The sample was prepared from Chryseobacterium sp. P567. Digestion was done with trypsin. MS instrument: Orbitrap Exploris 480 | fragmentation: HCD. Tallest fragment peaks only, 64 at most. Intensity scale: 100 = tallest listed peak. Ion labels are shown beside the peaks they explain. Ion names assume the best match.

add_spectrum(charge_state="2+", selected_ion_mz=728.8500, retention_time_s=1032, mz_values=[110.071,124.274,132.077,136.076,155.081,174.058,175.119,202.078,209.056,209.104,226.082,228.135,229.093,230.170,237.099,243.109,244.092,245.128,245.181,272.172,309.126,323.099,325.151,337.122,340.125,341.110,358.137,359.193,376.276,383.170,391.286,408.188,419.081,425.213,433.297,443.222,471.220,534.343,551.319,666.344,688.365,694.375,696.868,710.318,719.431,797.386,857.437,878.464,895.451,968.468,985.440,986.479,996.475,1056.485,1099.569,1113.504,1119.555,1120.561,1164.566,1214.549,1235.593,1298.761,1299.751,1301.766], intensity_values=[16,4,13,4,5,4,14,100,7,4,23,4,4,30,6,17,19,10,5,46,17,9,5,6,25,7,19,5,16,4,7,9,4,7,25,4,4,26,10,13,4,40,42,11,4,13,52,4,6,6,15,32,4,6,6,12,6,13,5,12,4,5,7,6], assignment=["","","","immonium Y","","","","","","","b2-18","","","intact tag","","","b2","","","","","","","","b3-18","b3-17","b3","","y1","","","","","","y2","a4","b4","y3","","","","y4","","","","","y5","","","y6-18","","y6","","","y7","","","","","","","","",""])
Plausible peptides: {"ENNLEYC(+57.02)TGK(+229.16)": 0.99}
PTMs: carbamidomethylation on C7 and a TMT 6/10/11-plex tag on K10
Formula: C58[13C]4H98N15[15N]O22S
Monoisotopic mass: 1455.6867 Da
Bond coverage: 8 of 9
Measured neutral mass: 1455.685 Da